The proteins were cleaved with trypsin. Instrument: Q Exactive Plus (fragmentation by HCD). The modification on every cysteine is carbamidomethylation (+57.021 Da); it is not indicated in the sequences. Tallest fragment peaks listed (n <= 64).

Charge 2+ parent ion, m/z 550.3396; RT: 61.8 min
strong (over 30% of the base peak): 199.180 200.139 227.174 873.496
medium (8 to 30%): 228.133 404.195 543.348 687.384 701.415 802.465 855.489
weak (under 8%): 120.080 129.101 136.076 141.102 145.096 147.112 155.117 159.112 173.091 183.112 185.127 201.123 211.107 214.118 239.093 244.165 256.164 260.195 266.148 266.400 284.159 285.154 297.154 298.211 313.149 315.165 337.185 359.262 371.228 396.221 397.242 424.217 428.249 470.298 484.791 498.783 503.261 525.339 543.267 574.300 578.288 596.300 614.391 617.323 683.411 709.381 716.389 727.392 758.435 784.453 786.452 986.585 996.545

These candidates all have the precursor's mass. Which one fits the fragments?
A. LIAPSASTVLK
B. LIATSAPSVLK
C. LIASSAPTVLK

B, i.e. LIATSAPSVLK.

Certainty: firm
Fragment assignments: 147.112 (y_1), 260.195 (y_2), 359.262 (y_3), 543.348 (y_5), 614.391 (y_6), 701.415 (y_7), 802.465 (y_8), 873.496 (y_9), 986.585 (y_10), 227.174 (b_2), 298.211 (b_3), 129.101 (y_1-H2O), 525.339 (y_5-H2O), 683.411 (y_7-H2O), 784.453 (y_8-H2O), 855.489 (y_9-H2O), 428.249 (y_9-H2O^2+), 484.791 (y_10-H2O^2+), 199.180 (a_2), 145.096 (internal AT-CO), 173.091 (internal AT), 185.127 (internal IA), 266.148 (internal PSV-H2O), 284.159 (internal PSV), 397.242 (internal PSVL)
Apparently also in the isolation window: NISVIAVCPK (2+, m/z 550.81): 228.133 (b_2), 244.165 (y_2), 315.165 (b_3), 404.195 (y_3), 503.261 (y_4), 574.300 (y_5), 687.384 (y_6), 786.452 (y_7)